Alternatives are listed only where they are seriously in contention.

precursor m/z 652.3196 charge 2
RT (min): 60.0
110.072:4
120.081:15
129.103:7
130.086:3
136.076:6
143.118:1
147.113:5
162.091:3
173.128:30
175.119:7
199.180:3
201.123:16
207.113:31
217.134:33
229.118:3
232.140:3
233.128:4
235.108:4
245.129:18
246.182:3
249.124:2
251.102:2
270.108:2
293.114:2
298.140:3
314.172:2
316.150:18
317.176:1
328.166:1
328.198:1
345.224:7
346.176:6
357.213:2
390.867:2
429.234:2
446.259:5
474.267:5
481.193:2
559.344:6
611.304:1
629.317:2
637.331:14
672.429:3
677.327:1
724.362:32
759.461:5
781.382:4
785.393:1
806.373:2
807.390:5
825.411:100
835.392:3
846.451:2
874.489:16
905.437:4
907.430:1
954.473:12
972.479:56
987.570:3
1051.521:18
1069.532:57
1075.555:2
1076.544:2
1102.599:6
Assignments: 120.08 -> imm F | 136.08 -> imm Y | 175.12 -> y1 | 207.11 -> a2 | 217.13 -> internal-FP-CO | 232.14 -> y2 | 235.11 -> b2 | 245.13 -> internal-FP | 249.12 -> internal-FT | 251.10 -> internal-SY | 293.11 -> internal-YE | 328.17 -> internal-PFT-H2O | 328.20 -> y3-NH3 | 345.22 -> y3 | 346.18 -> internal-PFT | 474.27 -> y4 | 481.19 -> internal-TSYE | 637.33 -> y5 | 724.36 -> y6 | 825.41 -> y7 | 954.47 -> y8-H2O | 972.48 -> y8 | 1051.52 -> y9-H2O | 1069.53 -> y9
Ranking:
1. SFPFTSYEIGR (99%)
Molecular formula: C61H86N14O18
Calculated mass: 1302.6245 Da
Error: +0.1 ppm
Explained intensity: 70%
Cleavages seen: 9 of 10
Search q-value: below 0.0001
Protein match: Probable tRNA sulfurtransferase (thiI, A0A0B7H0W8)
Protein positions: 117-127
Precursor neutral mass: 1302.625 Da

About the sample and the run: Sample conditions: organism: Treponema phagedenis; material: cell pellet. The enzyme used for digestion was trypsin. The measurements were made on Q Exactive.